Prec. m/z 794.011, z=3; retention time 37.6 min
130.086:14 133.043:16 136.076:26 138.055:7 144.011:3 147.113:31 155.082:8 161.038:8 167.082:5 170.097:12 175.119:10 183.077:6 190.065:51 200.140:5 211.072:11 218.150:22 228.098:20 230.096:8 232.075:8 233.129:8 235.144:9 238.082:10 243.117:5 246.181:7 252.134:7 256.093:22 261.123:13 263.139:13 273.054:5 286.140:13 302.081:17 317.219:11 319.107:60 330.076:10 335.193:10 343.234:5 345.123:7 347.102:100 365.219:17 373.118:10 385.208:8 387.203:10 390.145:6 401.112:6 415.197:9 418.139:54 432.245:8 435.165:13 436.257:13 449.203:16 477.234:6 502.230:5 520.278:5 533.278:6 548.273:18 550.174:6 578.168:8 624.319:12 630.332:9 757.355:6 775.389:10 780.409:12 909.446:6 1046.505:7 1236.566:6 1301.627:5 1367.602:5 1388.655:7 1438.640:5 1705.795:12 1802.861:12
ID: (+57.02)-C(+57.02)EAC(+57.02)PPGYSGPTHEGVGMAFAK (medium) / C(+57.02)E(+57.02)AC(+57.02)PPGYSGPTHEGVGMAFAK (very low)
Localization is not certain.
Precursor neutral mass: 2379.011 Da
Identified fragments for the first candidate: b2 347.102; a2 319.107; b3 418.139; a1 190.065; y1 147.113; imm Y 136.076; y2 218.150; y3 365.219; imm C(cam) 133.043; y1-NH3 130.086; y4 436.257; internal-EGV 286.140; y6 624.319; y18 1802.861; y8 780.409; y17 1705.795; internal-PPGY 415.197; b4 578.168; internal-AC(+57.02) 232.075; internal-PG 155.082; y14 1388.655; y10 1046.505; internal-PPG 252.134; a4 550.174; y9 909.446; a3 390.145; y2-H2O 200.140; y13 1301.627; internal-PPGYS 502.230

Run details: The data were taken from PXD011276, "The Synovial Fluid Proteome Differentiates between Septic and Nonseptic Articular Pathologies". Species sampled: Equus caballus. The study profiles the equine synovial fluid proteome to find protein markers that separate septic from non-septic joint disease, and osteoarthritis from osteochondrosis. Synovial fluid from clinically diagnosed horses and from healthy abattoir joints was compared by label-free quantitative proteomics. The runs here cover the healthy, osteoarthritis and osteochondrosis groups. Proteolysis: trypsin. The data come from Q Exactive.